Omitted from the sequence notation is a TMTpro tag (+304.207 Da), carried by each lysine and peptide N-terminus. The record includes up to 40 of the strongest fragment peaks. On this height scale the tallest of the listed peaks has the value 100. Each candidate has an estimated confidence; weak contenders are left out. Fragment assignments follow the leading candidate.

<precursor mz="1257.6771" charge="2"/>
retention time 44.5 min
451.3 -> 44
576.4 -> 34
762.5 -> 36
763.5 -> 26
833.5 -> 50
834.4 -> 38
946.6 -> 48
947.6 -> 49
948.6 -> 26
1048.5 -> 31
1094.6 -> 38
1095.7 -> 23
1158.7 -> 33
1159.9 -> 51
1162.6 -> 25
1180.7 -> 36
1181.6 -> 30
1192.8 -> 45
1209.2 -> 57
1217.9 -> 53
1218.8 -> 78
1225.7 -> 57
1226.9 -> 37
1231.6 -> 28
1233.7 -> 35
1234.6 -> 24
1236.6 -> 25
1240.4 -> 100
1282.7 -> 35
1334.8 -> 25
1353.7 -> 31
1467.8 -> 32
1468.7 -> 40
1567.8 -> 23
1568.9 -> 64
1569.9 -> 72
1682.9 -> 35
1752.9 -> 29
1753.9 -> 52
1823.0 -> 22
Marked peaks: 451.3: y1, 576.4: b3, 762.5: b4, 833.5: b5, 946.6: b6, 1162.6: b8, 1180.7: y9, 1181.6: y9 iso1, 1233.7: b9, 1234.6: b9 iso1, 1334.8: b10, 1467.8: y12, 1568.9: y13, 1569.9: y13 iso1, 1752.9: y15, 1823.0: b16
Best hit: EAAWAITN(deam)ATSGGSAEQIK, 0.45; EAAWAITNATSGGSAEQ(deam)IK, 0.20
The peaks do not settle the modification site.

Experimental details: This sample is of Homo sapiens origin. Sample conditions: strain: HEK293T; material: cultured cells; extract: AHA-labelled newly synthesized proteins, streptavidin enrichment. Proteolysis: trypsin. Instrument used: Orbitrap Fusion Lumos. Fragmentation used: CID. Fragment masses are of low resolution, good to about 0.5 m/z.